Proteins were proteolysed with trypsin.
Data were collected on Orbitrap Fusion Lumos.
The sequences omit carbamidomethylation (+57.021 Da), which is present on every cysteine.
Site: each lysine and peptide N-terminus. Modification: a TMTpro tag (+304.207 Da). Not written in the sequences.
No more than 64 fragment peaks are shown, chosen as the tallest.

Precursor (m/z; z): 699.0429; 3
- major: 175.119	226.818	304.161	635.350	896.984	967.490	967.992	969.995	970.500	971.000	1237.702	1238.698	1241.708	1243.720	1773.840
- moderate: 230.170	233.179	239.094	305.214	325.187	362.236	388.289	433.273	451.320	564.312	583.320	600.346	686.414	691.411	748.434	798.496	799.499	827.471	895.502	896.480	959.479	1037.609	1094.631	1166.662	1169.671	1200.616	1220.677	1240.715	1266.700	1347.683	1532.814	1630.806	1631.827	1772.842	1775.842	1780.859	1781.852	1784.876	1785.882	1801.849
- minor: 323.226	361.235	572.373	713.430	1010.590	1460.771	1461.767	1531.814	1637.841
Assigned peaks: 175.119 = y1 +R | 304.161 = y2 +E | 1200.616 = y7 | 1347.683 = y8 +F | 1460.771 = y9 +L | 1531.814 = y10 +A | 362.236 = b1 +G | 433.273 = b2 +A | 564.312 = b3 +M | 635.350 = b4 +A | 748.434 = b5 +L | 895.502 = b6 +F | 896.480 = b11++ | 305.214 = whole tag | 896.984 = b11++ 13C | 1461.767 = y9 13C | 1532.814 = y10 13C
Rank 1: GAMALFGEKYDER
Est. probability: 0.99
Mods: only the fixed ones | Intensity explained: 25% | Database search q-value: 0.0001
Likely interfering peptide: GPLNLPNLTR (2+, m/z 699.92): 572.373 = b3 | 600.346 = y5 | 686.414 = b4 | 713.430 = y6 | 799.499 = b5 | 827.471 = y7 | 1010.590 = b7 | 1037.609 = y9